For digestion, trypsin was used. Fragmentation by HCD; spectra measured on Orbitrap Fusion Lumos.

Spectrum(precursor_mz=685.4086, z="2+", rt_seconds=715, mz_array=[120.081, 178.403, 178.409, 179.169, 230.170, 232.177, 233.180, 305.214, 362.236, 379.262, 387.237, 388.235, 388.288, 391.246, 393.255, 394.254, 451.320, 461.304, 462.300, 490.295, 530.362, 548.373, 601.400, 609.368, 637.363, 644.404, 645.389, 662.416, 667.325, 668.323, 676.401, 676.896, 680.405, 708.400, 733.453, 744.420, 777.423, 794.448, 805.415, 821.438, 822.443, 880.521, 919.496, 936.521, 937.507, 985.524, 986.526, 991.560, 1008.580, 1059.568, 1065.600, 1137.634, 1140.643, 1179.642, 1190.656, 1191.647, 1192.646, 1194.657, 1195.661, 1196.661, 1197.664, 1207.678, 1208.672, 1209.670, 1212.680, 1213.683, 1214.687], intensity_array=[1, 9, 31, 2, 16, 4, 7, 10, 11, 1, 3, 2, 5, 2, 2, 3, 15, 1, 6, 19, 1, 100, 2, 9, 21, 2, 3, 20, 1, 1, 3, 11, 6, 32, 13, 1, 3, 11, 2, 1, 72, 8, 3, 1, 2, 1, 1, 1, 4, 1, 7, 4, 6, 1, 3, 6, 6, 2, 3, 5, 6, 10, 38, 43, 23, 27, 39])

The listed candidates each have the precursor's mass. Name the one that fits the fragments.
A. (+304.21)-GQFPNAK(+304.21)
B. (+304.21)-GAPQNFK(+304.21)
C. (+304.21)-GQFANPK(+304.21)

C, i.e. (+304.21)-GQFANPK(+304.21).

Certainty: 0.99
Marked peaks:
ion	m/z
y1	451.320
y2	548.373
y3	662.416
y4	733.453
y5	880.521
y6	1008.580
b1	362.236
b2	490.295
b3	637.363
b4	708.400
b5	822.443
b6	919.496
y2-H2O	530.362
y3-H2O	644.404
y3-NH3	645.389
y6-NH3	991.560
b5-NH3	805.415
a2	462.300
a3	609.368
a4	680.405
a5	794.448
precursor-H2O^2	676.401
precursor-NH3^2	676.896
F immonium	120.081
whole tag	305.214